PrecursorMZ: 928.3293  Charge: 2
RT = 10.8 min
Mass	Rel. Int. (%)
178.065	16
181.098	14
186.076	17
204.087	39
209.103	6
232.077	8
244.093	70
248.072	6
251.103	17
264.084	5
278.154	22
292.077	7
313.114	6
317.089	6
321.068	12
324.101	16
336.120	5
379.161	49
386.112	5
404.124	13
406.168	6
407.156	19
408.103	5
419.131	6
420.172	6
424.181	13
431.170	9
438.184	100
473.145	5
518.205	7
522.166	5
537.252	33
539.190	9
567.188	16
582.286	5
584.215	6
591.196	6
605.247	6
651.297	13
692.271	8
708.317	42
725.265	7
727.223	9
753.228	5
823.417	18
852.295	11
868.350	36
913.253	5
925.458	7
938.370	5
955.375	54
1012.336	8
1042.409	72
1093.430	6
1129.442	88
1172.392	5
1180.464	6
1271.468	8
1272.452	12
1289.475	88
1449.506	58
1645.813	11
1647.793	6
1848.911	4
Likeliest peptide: AGDYC[+57.0215]C[+57.0215]SSSC[+57.0215]GNVC[+57.0215]MK
Confidence: firm, 99%
Mods: carbamidomethylation on C5, carbamidomethylation on C6, carbamidomethylation on C10 and carbamidomethylation on C14
Precursor mass error: -1.2 ppm
Share of listed intensity explained: 73%
Measured neutral mass: 1854.644 Da
Cleavage: one end was not made by the enzyme
Stretches of unproven order: A1-D3, M15-K16
Labelled peaks: 278.154 = y2 +MK | 438.184 = y3 +C[+57.0215] | 537.252 = y4 +V | 651.297 = y5 +N | 708.317 = y6 +G | 868.350 = y7 +C[+57.0215] | 955.375 = y8 +S | 1042.409 = y9 +S | 1129.442 = y10 +S | 1289.475 = y11 +C[+57.0215] | 1449.506 = y12 +C[+57.0215] | 725.265 = y12^2 | 244.093 = b3 +AGD | 407.156 = b4 +Y | 567.188 = b5 +C[+57.0215] | 727.223 = b6 +C[+57.0215] | 420.172 = y3-H2O | 1271.468 = y11-H2O | 1272.452 = y11-NH3 | 379.161 = a4 | 539.190 = a5 | 248.072 = internal-C[+57.0215]S | 264.084 = internal-C[+57.0215]M-CO | 292.077 = internal-C[+57.0215]M | 321.068 = internal-C[+57.0215]C[+57.0215] | 324.101 = internal-YC[+57.0215] | 336.120 = internal-GDY | 408.103 = internal-C[+57.0215]C[+57.0215]S | 431.170 = internal-C[+57.0215]GNV

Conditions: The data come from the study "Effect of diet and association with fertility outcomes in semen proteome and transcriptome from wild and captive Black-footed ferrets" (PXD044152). Species sampled: Mustela nigripes. Recorded for this sample: material: semen (pooled by diet group); method: C18 nanoLC 60 min, Orbitrap Exploris 480, data-dependent acquisition. Proteolysis was carried out with trypsin.